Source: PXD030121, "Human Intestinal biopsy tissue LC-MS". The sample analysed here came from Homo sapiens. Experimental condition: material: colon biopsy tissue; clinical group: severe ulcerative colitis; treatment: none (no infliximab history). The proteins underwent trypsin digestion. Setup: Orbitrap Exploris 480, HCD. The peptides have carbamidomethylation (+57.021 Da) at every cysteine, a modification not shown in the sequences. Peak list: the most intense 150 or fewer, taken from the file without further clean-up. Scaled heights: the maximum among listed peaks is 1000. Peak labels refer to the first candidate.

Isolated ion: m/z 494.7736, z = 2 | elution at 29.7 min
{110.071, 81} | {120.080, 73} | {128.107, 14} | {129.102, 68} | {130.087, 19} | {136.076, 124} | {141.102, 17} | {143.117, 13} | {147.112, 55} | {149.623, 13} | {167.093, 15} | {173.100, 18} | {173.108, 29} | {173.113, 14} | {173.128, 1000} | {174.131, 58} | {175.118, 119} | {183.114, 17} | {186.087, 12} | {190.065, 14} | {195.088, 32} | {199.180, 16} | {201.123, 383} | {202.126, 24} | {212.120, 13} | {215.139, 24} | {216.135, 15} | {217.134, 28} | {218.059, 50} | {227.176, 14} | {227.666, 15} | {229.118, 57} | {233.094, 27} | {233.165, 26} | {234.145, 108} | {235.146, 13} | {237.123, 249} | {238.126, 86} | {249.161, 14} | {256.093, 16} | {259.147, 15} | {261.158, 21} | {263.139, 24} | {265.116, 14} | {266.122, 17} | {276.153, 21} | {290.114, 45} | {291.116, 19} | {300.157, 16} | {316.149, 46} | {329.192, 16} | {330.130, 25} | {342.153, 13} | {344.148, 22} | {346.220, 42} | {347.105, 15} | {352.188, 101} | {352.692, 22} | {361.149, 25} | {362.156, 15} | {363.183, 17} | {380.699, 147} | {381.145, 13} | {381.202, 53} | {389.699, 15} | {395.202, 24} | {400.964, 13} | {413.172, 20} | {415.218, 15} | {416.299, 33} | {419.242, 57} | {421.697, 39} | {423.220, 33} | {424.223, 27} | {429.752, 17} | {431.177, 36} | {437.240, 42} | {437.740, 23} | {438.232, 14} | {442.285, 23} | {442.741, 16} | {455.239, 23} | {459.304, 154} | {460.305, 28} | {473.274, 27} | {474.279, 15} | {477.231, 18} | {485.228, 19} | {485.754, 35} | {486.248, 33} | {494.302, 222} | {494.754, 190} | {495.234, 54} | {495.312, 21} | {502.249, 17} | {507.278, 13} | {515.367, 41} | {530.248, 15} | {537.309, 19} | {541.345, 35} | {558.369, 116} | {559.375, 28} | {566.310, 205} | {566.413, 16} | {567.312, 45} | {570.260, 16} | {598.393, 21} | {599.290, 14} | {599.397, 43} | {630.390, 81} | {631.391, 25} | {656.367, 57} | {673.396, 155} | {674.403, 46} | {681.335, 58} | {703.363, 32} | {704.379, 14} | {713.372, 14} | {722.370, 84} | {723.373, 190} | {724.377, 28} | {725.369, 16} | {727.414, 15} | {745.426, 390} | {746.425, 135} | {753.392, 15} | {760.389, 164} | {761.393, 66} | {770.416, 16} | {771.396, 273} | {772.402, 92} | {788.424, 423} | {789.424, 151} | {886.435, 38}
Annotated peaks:
175.12 → y1+ +R
346.22 → y2+ +K(carb)
459.30 → y3+ +I
558.37 → y4+ +V
673.40 → y5+ +D
788.42 → y6+ +D
201.12 → b2+ +SL
316.15 → b3+ +D
431.18 → b4+ +D
530.25 → b5+ +V
329.19 → y2-NH3+
541.35 → y4-NH3+
656.37 → y5-NH3+
770.42 → y6-H2O+
771.40 → y6-NH3+
442.74 → y7-NH3++
183.11 → b2-H2O+
413.17 → b4-H2O+
173.13 → a2+
502.25 → a5+
229.12 → int(LD)
330.13 → int(DDV)
174.13 → a2+ M+1
202.13 → b2+ M+1
460.31 → y3+ M+1
559.38 → y4+ M+1
674.40 → y5+ M+1
772.40 → y6-NH3+ M+1
789.42 → y6+ M+1
ID: SLDDVIK(carb)R
P(correct): 90%
Precursor mass error: -2.3 ppm; Share of listed intensity explained: 42%; Backbone bonds with an ion: 6 of 7; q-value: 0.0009; Source protein: Aldehyde dehydrogenase 1A1 (ALDH1A1, P00352); Taxon: Homo sapiens; Observed mass: 987.533 Da